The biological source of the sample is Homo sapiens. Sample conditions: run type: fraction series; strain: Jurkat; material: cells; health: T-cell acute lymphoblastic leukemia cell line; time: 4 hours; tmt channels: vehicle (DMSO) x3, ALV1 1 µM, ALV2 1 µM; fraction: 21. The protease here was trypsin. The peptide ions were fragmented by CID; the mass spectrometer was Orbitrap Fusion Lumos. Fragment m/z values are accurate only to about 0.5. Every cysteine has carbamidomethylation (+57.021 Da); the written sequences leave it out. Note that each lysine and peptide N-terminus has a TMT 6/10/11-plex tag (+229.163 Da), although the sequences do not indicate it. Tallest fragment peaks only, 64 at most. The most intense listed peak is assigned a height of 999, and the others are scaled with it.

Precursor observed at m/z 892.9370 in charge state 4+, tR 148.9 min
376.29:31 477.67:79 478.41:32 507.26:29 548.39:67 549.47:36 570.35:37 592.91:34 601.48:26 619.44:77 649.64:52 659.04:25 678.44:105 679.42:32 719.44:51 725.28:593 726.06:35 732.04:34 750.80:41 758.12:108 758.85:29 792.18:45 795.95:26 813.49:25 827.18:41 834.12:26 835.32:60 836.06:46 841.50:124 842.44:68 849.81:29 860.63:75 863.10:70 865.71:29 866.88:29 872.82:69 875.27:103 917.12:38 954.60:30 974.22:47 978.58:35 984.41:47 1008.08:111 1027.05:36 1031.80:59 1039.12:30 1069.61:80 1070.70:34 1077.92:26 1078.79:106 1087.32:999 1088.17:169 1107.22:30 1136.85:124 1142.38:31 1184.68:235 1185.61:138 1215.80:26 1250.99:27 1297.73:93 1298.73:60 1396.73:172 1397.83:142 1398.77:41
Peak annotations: {"y1 +K": 376.29, "y3 +AT": 548.39, "y4 +A": 619.44, "y15²⁺": 917.12, "y16²⁺ +N": 974.22, "y18²⁺ +PE": 1087.32, "y18³⁺": 725.28, "y19²⁺ +V": 1136.85, "y19³⁺": 758.12, "b4": 678.44, "b5 +Y": 841.50, "b6 +L": 954.60, "b7 +D": 1069.61, "b9 +DI": 1297.73, "b10 +V": 1396.73, "b25³⁺": 1008.08, "y4-H2O": 601.48, "y18-NH3²⁺": 1078.79, "a5": 813.49, "b4+i": 679.42, "b5+i": 842.44, "b7+i": 1070.70, "b10+i": 1397.83}
Proposed peptides:
#1 TAFEYLDDIVPENYSHENSQGSSHAATK (prob. 99%)
Mods: only the fixed ones
Chemical formula: C150[13C]8H236N38[15N]2O54
Precursor mass error: +0.8 ppm
Intensity explained: 60%
Backbone bonds with an ion: 11 of 27
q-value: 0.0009
From protein: DNA-binding protein SMUBP-2 (IGHMBP2, P38935)
Protein positions: 638-665
Taxon: Homo sapiens
Measured neutral mass: 3567.719 Da
Order not shown by the fragments: T1-E4, D8-I9, P11-E12, Y14-H24, A26-T27